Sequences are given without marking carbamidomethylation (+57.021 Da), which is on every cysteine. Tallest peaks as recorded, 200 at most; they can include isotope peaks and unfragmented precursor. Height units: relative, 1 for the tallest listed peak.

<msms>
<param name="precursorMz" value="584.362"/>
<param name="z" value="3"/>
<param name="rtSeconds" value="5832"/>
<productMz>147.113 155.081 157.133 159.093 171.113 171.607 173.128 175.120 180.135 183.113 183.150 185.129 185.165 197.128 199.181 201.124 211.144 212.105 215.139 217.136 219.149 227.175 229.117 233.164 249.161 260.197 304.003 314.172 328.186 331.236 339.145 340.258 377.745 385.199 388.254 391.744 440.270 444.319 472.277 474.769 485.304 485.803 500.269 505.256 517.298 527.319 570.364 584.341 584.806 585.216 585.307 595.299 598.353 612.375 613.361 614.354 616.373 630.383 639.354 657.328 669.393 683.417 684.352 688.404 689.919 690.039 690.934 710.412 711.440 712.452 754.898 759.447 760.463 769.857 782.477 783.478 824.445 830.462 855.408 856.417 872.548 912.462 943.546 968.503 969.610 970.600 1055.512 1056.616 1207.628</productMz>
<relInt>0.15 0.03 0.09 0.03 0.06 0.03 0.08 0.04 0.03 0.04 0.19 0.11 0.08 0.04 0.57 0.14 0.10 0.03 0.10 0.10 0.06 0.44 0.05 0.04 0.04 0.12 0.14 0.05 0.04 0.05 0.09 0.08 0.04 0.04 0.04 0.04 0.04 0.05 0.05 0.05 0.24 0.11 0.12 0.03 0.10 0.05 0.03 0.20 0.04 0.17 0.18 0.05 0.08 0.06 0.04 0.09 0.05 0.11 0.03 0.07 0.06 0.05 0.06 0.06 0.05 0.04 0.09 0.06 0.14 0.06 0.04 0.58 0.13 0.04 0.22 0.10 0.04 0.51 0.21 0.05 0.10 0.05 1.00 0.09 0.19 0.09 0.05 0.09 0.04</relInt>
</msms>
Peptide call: IAAKLDVAPISDIIAIK
P(correct): 0.99
PTMs: none
Chemical formula: C81H143N19O23
Theoretical neutral mass: 1750.0604 Da
Explained intensity: 19%
Backbone bonds with an ion: 9 of 16
From protein: Electron transfer flavoprotein subunit alpha, mitochondrial (ETFA, Q2KJE4)
Precursor neutral mass: 1750.064 Da
Order not shown by the fragments: I1-A2, A3-D6, I10-I13
Peak annotations: 147.113 (y1), 157.133 (a2), 185.129 (b2), 260.197 (y2), 328.186 (int LDV), 331.236 (y3), 391.744 (b8++), 440.270 (b9++), 444.319 (y4), 485.304 (y9++), 485.803 (y9++ isotope), 570.364 (y11++), 612.375 (b6), 711.440 (b7), 782.477 (b8), 783.478 (b8 isotope), 872.548 (y8), 969.610 (y9)
Looks chimeric with: ILLAELEQLK [z=2] - 227.175 (b2), 340.258 (b3), 388.254 (y3), 517.298 (y4), 630.383 (y5), 830.462 (y7), 943.546 (y8)

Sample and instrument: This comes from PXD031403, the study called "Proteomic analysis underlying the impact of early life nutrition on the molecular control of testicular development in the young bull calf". The sample was prepared from Bos taurus. Experimental condition: material: testes parenchyma. Protease used: trypsin. Fragmentation: HCD; instrument: Q Exactive.